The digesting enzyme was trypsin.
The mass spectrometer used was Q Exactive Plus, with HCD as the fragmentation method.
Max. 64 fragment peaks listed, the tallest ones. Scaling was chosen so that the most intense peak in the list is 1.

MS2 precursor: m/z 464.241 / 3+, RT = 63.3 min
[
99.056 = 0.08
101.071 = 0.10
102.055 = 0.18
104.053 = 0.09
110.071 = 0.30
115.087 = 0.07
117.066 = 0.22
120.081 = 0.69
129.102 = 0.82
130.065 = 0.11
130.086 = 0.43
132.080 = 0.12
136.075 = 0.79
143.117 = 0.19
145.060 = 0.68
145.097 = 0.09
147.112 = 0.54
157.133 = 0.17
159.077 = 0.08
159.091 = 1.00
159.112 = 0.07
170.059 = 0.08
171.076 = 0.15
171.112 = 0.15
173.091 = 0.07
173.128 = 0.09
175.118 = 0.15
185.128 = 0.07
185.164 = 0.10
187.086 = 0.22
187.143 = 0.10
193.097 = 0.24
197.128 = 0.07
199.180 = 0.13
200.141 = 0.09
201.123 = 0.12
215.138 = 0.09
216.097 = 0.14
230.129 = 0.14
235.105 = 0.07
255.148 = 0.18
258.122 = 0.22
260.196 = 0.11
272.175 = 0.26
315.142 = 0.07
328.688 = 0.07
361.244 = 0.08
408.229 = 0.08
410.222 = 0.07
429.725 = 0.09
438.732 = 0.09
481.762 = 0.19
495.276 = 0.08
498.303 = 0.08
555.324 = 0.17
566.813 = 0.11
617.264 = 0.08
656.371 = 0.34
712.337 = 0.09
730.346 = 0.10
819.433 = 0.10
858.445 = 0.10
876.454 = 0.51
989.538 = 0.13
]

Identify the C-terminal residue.
K (lysine).

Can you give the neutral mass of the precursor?
1389.701 Da; that is (m/z − 1.00728) times 3.

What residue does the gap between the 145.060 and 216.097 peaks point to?
gap=71.037; residue=alanine (A); residue mass=71.037

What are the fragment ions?
y1 147.112 | y2 260.196 | y3 361.244 | y4 498.303 | y5 555.324 | y6 656.371 | y6++ 328.688 | y7 819.433 | y7++ 410.222 | y8 876.454 | y8++ 438.732 | y9 989.538 | y9++ 495.276 | b2 145.060 | b3 216.097 | y1-H2O 129.102 | y1-NH3 130.086 | y8-H2O 858.445 | y8-H2O++ 429.725 | a2 117.066 | int(LG-CO) 143.117 | int(TG) 159.077 | int(LG) 171.112 | int(TI-CO) 187.143 | int(TI-H2O) 197.128 | int(TI) 215.138 | int(AW-CO) 230.129 | int(AW) 258.122 | int(GAW) 315.142 | H immonium 110.071 | Y immonium 136.075 | W immonium 159.091

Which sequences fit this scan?
1. SGAWLGYTGHTIK	0.99

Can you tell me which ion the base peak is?
m/z 159.091 is W immonium: the immonium ion of tryptophan.

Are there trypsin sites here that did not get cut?
None.

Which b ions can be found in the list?
b2 and b3.

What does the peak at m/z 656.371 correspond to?
The peak at m/z 656.371 is assigned to y6, which represents the last 6 residues (TGHTIK), charge 1+.